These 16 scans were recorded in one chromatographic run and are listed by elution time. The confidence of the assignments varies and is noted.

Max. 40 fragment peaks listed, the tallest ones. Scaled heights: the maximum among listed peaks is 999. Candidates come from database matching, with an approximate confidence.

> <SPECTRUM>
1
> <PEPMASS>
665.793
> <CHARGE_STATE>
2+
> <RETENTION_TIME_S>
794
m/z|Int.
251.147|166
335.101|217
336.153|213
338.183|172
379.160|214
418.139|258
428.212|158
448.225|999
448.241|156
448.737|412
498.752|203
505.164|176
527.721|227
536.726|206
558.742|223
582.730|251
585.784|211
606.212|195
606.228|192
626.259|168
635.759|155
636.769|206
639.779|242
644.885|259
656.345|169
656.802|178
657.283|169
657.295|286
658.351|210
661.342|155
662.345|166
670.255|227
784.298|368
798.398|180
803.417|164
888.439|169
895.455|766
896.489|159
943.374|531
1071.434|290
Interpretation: C(cam)SSTPHNVSWR (99%)
Fragment matches:
335.101: b3
418.139: b4-H2O
448.225: y3
498.752: y8^2
585.784: y10^2
656.802: prec-H2O^2
657.283: prec-NH3^2
661.342: y5
670.255: b6
784.298: b7
798.398: y6
895.455: y7

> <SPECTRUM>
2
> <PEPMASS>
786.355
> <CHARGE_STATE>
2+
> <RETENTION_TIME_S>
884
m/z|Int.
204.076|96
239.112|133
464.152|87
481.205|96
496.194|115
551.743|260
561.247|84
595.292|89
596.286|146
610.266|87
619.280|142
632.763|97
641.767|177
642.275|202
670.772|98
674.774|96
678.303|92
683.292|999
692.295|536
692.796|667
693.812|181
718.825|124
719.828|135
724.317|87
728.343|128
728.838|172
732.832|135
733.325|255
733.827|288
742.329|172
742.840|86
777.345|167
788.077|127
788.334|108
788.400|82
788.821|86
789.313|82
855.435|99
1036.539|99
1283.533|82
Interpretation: THIQDNHDGTYTVA (65%)
Fragment matches:
239.112: b2
481.205: b8^2
632.763: b11-H2O^2
641.767: b11^2
642.275: b11^2 M+1
683.292: b12-H2O^2
692.295: b12^2
692.796: b12^2 M+1
777.345: prec-H2O^2

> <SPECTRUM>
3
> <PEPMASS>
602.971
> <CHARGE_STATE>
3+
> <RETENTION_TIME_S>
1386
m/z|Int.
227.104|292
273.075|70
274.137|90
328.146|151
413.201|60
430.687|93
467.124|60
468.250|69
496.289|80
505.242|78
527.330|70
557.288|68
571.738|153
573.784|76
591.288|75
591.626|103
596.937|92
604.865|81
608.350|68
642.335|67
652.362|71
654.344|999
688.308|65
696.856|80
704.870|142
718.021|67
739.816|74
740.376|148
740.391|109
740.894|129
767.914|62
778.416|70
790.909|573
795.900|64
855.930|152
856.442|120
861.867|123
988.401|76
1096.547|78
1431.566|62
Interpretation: PETATPPSRPPPAEGFR (90%)
Fragment matches:
227.104: b2
274.137: internal TAT
328.146: b3
557.288: y10^2
654.344: y12^2
704.870: y13^2
740.391: y14^2
740.894: y14^2 M+1
790.909: y15^2
1096.547: y10-NH3

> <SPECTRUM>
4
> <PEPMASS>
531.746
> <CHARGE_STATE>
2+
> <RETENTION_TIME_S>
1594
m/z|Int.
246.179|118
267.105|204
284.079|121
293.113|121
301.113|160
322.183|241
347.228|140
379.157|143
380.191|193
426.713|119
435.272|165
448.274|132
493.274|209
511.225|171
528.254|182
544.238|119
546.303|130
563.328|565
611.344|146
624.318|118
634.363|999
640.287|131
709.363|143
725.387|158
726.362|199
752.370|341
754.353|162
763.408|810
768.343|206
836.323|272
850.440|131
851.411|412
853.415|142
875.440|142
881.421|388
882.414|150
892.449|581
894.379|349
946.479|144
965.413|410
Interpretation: LIEHMQEY (90%)
Fragment matches:
293.113: y2-H2O
493.274: b4
624.318: b5
752.370: b6
836.323: y6
881.421: b7

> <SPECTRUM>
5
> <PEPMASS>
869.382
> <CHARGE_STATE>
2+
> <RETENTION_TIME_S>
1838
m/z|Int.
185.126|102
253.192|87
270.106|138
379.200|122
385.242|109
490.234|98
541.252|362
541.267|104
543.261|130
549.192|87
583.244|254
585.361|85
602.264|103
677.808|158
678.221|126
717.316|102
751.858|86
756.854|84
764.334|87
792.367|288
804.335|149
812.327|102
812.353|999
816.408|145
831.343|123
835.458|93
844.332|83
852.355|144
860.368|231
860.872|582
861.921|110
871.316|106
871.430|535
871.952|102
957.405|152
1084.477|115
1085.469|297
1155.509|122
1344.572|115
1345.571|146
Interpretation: NPGN(deam)QAAYEHFETMK (55%); else N(deam)PGNQAAYEHFETMK (10%)
The doubt is over which residue is modified.
Fragment matches under the best match:
270.106: internal PGN(deam)
379.200: y3
490.234: y4-H2O
583.244: b6
677.808: y11^2
792.367: y6
812.353: y14^2
860.368: prec-H2O^2
1084.477: y8
1155.509: y9

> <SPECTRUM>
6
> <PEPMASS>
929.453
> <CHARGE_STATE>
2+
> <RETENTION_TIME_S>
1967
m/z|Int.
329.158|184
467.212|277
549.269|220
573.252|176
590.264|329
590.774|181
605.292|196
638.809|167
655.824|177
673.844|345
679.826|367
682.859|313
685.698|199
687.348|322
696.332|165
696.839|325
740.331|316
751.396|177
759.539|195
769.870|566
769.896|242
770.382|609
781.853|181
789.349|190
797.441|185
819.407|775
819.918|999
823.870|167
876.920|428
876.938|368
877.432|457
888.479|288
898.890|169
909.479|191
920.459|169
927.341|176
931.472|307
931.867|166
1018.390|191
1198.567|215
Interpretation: LVSNHSLHETSSVFVDS (55%)
Fragment matches:
467.212: y4
687.348: b13-H2O^2
751.396: b7
769.896: b14^2
819.407: b15^2
876.938: b16^2
888.479: b8
920.459: prec-H2O^2

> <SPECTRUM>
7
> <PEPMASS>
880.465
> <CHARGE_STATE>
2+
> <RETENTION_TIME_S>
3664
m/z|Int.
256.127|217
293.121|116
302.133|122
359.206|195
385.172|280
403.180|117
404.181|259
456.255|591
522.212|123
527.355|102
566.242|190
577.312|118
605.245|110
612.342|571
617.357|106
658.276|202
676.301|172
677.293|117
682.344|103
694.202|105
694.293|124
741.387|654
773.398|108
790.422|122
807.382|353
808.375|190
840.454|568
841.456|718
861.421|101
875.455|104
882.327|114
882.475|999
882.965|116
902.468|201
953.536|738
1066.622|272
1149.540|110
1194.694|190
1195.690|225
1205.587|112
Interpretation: not identified

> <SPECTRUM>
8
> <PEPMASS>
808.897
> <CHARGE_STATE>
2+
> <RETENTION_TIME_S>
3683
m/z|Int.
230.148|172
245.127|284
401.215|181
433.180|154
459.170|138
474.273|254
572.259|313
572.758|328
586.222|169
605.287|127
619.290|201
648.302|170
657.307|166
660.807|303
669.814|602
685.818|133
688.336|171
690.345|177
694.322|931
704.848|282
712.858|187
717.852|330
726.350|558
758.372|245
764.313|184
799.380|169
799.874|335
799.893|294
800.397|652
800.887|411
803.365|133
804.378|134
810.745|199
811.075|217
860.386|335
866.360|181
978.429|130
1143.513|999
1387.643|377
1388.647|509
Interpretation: TKPFPWGDGNHTLF (99%)
Fragment matches:
230.148: b2
245.127: internal PF
474.273: b4
572.259: y10^2
572.758: y10^2 M+1
619.290: b11^2
660.807: b12-H2O^2
669.814: b12^2
685.818: y12-NH3^2
688.336: y6
694.322: y12^2
717.852: b13-NH3^2
726.350: b13^2
758.372: y13^2
799.893: prec-H2O^2
800.397: prec-NH3^2
803.365: y7
860.386: y8
1143.513: y10
1387.643: y12
1388.647: y12 M+1

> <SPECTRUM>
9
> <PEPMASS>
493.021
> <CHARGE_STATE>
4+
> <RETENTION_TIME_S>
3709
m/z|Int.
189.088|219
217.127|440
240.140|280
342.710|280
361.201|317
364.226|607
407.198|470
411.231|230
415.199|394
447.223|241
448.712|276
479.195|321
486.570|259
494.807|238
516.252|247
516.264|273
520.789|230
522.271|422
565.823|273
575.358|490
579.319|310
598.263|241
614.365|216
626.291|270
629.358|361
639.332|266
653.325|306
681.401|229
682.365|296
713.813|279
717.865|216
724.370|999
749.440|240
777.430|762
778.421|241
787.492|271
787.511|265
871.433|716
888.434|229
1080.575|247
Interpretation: LLHLEGNLLHQLHPSTF (35%)
Fragment matches:
682.365: y12^2
777.430: b7

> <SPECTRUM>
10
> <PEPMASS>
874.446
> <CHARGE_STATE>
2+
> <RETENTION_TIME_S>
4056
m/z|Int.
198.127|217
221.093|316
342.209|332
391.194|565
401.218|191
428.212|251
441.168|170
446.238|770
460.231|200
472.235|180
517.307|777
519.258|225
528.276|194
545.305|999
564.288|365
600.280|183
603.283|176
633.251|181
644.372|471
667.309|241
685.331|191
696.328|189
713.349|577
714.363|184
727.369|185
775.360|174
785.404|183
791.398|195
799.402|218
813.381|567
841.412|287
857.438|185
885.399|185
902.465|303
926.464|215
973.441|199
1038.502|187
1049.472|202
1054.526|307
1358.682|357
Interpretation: GFVAAVVNGSAQGAQIGAM (90%)
Fragment matches:
221.093: y2
391.194: y4
446.238: b5
517.307: a6
519.258: y5
545.305: b6
644.372: b7
775.360: y8
902.465: b10
973.441: y11-NH3

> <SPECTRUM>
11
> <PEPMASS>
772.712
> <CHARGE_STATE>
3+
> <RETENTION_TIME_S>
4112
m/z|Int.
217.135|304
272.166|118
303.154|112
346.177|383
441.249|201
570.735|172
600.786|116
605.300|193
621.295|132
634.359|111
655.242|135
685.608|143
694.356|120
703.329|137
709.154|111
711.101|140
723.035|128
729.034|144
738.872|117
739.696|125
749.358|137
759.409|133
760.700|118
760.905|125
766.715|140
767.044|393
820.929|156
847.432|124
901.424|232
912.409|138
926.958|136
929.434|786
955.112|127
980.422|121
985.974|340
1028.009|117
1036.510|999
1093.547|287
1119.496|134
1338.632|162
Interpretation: not identified

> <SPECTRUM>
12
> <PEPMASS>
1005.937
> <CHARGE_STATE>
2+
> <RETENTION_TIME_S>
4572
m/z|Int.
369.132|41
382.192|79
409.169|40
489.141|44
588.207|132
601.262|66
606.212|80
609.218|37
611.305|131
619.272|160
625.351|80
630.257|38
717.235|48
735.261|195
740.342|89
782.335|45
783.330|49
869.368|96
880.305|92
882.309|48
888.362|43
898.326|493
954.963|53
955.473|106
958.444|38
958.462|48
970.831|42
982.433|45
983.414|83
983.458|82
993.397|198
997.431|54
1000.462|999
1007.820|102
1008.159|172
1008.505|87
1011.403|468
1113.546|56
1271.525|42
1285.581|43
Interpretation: DGSC(cam)SVEYIPYEAGTYSL (90%)
Fragment matches:
382.192: y3
409.169: internal GTYS
489.141: b5-H2O
588.207: b6-H2O
606.212: b6
611.305: y6
619.272: internal PYEAGT
735.261: b7
740.342: y7
880.305: b8-H2O
898.326: b8
983.414: a9
993.397: b9-H2O
997.431: prec-NH3^2
1000.462: y9
1011.403: b9
1113.546: y10
1271.525: b11

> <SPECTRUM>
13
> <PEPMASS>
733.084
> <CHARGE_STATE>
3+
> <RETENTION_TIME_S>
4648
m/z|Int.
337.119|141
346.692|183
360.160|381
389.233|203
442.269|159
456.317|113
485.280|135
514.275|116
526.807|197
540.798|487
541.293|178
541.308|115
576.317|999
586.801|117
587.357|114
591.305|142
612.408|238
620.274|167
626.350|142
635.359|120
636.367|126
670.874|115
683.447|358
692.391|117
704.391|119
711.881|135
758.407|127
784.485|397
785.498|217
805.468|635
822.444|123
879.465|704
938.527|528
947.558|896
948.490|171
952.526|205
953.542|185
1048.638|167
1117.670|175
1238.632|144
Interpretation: RVHLEGIFQAVYTAGVVLPK (99%)
Fragment matches:
346.692: b6^2
456.317: y4
540.798: b9^2
576.317: b10^2
612.408: y6
635.359: b5
683.447: y7
692.391: b6
784.485: y8
805.468: b7
947.558: y9
952.526: b8
1117.670: y11

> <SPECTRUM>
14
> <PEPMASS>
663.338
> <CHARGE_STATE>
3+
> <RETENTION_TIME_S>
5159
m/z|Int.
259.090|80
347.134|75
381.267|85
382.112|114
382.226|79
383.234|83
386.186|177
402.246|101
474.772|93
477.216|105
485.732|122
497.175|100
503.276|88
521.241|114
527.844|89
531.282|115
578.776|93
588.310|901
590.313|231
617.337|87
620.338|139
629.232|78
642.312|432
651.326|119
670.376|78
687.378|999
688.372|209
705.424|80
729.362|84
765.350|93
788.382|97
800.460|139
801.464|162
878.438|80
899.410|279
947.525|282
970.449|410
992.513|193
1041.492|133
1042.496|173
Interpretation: (+26)-LLEMEEQAAFLVGSATPR (35%)
Fragment matches:
259.090: internal EE
382.226: b3
531.282: y5
588.310: y6
642.312: b5
687.378: y7
729.362: y14-H2O^2
800.460: y8
899.410: b7
947.525: y9
970.449: b8
1041.492: b9
1042.496: b9 M+1

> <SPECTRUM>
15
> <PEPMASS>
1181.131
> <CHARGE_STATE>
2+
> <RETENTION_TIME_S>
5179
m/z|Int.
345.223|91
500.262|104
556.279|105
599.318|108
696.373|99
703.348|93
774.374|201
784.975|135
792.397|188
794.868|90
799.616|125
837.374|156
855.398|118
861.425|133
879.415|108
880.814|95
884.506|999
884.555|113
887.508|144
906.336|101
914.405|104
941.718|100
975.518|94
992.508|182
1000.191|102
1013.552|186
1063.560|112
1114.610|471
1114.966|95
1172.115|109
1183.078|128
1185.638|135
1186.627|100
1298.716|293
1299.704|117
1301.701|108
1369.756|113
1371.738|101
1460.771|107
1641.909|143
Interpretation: LIMDTFASLALATEPPTESLLK (90%)
Fragment matches:
556.279: b5-H2O
703.348: b6-H2O
774.374: b7-H2O
792.397: b7
861.425: b8-H2O
879.415: b8
884.506: y8
992.508: b9
1013.552: y9
1063.560: b10
1114.610: y10
1172.115: prec-H2O^2
1185.638: y11
1298.716: y12
1369.756: y13

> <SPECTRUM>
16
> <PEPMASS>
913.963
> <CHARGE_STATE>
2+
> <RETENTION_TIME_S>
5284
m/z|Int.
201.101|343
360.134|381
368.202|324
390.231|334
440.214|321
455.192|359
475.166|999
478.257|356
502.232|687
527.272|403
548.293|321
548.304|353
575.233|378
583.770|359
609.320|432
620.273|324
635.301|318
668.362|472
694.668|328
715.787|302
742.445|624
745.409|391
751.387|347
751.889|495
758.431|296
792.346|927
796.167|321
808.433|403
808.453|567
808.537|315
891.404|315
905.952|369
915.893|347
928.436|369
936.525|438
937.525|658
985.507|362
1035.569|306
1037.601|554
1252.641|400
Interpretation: PMMDVAFVQFLASVSGK (90%)
Fragment matches:
360.134: b3
390.231: y4
475.166: b4
548.304: y6
668.362: y13-NH3^2
792.346: b7
808.453: y8
891.404: b8
936.525: y9
1035.569: y10

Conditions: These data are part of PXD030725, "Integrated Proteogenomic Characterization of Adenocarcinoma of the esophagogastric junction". This sample is of Homo sapiens origin. Sample details: material: esophagogastric junction tissue. The enzyme used for digestion was trypsin. Run on autoflex.